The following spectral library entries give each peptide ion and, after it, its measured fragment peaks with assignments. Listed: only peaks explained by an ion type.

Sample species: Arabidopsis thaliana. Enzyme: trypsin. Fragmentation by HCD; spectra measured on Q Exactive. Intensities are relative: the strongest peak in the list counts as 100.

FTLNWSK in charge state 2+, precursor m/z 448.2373
120.08	100	Imm-F
129.10	4	y1-H2O+
130.09	2	y1-NH3+
147.11	4	y1+
159.09	9	Imm-W
187.14	4	int TL-CO
197.13	2	int TL-H2O
215.14	1	int TL
216.13	2	y2-H2O+
221.13	30	a2+
228.13	6	int LN
231.11	7	b2-H2O+
234.14	11	y2+
249.12	9	b2+
273.13	3	int NW-CO
301.13	4	int NW
329.18	5	int TLN
344.19	1	b3-H2O+
388.16	1	int NWS
403.20	1	y3-NH3+
414.21	3	int LNW
420.22	14	y3+
501.25	2	int LNWS
517.24	4	y4-NH3+
534.27	17	y4+
629.34	2	y5-H2O+
630.32	2	y5-NH3+
647.35	33	y5+
731.38	2	y6-NH3+
748.40	26	y6+
Assignment confidence: 0.99

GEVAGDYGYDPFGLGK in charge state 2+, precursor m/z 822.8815
120.08	9	Imm-F
129.07	4	int AG
129.10	8	y1-H2O+
130.09	4	y1-NH3+
136.08	16	Imm-Y
143.12	7	int VA-CO
147.11	6	y1+
159.08	13	a2+
171.11	11	int VA
186.12	5	y2-H2O+
187.07	51	b2+
204.13	25	y2+
213.09	3	int DP
228.13	5	int VAG
244.09	10	int AGD
258.14	10	a3+
268.13	3	b3-H2O+
286.14	54	b3+
302.15	4	int PFG
317.22	6	y3+
329.18	4	a4+
336.12	3	int GDY
343.16	10	int VAGD
357.18	9	b4+
374.24	19	y4+
415.23	5	int PFGL
499.18	4	int DYGY
511.21	5	b6-H2O+
521.31	4	y5+
529.23	3	b6+
618.36	100	y6+
674.27	3	b7-H2O+
692.29	3	b7+
733.39	17	y7+
896.44	11	y8+
953.47	38	y9+
1116.53	26	y10+
1231.56	12	y11+
1288.59	32	y12+
1359.62	20	y13+
1458.68	3	y14+
Assignment confidence: 0.99